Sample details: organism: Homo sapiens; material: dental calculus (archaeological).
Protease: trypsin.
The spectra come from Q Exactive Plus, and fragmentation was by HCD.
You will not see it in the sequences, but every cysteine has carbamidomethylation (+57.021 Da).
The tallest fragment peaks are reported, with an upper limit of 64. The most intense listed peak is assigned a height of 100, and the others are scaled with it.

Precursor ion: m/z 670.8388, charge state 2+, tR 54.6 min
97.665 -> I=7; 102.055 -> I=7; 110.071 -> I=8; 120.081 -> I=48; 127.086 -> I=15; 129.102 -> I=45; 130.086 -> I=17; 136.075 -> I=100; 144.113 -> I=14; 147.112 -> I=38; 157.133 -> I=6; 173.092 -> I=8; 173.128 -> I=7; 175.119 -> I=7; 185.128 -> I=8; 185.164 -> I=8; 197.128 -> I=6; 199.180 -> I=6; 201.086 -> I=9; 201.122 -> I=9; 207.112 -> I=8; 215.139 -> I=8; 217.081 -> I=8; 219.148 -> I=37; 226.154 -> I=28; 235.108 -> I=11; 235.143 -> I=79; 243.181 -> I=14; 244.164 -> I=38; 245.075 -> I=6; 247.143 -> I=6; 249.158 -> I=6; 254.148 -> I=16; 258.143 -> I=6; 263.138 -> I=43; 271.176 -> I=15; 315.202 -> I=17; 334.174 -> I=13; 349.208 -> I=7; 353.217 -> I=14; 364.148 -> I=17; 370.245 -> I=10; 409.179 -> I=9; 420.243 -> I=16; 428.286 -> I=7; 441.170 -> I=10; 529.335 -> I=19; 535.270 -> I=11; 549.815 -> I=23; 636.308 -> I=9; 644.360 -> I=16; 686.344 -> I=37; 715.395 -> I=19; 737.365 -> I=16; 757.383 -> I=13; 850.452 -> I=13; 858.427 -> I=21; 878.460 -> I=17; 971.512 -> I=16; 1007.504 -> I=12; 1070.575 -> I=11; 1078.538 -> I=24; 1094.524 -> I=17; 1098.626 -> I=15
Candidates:
1. VYAEYADTIAPK | 99%
Formula: C62H93N13O20; Theoretical neutral mass: 1339.6660 Da; Backbone bonds with an ion: 10 of 11; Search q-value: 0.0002; Neutral mass: 1339.663 Da; Stretches of unproven order: V1-Y2
Assigned peaks: y1 147.112, y2 244.164, y3 315.202, y4 428.286, y5 529.335, y6 644.360, y7 715.395, y8 878.460, y9 1007.504, y10 1078.538, b2 263.138, b3 334.174, y1-H2O 129.102, y1-NH3 130.086, y2-H2O 226.154, a2 235.143, internal-IA-CO 157.133, internal-AE-CO 173.092, internal-IA 185.128, internal-TI-H2O 197.128, internal-AE 201.086, internal-YA-CO 207.112, internal-TI 215.139, internal-DT 217.081, internal-YA 235.108, internal-YAE 364.148, imm E 102.055, imm Y 136.075